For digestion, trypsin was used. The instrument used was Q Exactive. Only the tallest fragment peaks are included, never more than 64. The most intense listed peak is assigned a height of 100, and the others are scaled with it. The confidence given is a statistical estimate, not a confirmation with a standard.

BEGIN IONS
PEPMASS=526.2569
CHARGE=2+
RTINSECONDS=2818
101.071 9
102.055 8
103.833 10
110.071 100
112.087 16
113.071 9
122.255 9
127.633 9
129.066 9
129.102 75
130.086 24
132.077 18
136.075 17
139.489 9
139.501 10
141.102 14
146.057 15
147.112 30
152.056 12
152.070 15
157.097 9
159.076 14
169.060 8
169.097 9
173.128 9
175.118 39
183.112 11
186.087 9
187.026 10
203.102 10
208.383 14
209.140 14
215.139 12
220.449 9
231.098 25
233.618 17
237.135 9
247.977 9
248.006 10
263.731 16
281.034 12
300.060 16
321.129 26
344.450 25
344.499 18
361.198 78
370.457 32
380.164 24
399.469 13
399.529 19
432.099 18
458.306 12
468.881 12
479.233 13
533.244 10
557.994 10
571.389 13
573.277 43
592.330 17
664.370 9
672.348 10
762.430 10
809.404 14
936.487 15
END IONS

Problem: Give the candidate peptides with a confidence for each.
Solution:
1. NQHVPDWR (98%)

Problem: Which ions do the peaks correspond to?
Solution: 175.118 = y1, 361.198 = y2, 573.277 = y4, 672.348 = y5, 809.404 = y6, 380.164 = b3, 479.233 = b4, 101.071 = immonium Q, 110.071 = immonium H, 112.087 = immonium R-NH3

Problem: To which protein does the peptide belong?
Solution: Glycerol-3-phosphate acyltransferase (plsB, P58130, Escherichia coli), residues 480 to 487.